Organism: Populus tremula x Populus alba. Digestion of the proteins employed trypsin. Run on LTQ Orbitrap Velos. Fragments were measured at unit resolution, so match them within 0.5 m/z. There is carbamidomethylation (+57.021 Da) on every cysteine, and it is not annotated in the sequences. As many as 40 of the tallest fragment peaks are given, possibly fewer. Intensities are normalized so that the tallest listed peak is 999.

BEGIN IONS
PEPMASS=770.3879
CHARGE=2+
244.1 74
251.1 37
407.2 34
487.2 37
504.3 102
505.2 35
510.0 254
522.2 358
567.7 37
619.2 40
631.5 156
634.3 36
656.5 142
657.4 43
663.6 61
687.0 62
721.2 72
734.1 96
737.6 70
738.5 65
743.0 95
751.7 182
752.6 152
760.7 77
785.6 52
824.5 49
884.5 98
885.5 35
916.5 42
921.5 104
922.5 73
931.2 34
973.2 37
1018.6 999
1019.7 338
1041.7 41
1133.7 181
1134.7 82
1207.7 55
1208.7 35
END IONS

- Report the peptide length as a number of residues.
  The peptide has 14 residues.

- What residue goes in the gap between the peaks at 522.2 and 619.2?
  Observed 97.0, residue mass 97.1, matched to proline (P).

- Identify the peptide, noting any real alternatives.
  DYQDPPPAPLIDAK
Confidence: 99%

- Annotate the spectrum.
  656.5: y6 | 824.5: y8 | 921.5: y9 | 1018.6: y10 | 510.0: y10++ | 1133.7: y11 | 631.5: y12++ | 407.2: b3 | 522.2: b4 | 619.2: b5 | 884.5: b8 | 1207.7: b11 | 504.3: b4-H2O | 251.1: a2 | 657.4: y6 isotope | 885.5: b8 isotope | 922.5: y9 isotope | 1019.7: y10 isotope | 1134.7: y11 isotope | 1208.7: b11 isotope

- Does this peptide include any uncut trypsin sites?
  No, none.

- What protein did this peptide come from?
  Putative aquaporin PIP2-5 (D5086_0000011660, A0A4U5R6P8), residues 17 to 30; it is shared, with other genes numbering 1.

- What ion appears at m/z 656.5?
  The ion y6 accounts for m/z 656.5: the last 6 residues (PLIDAK), charge 1+.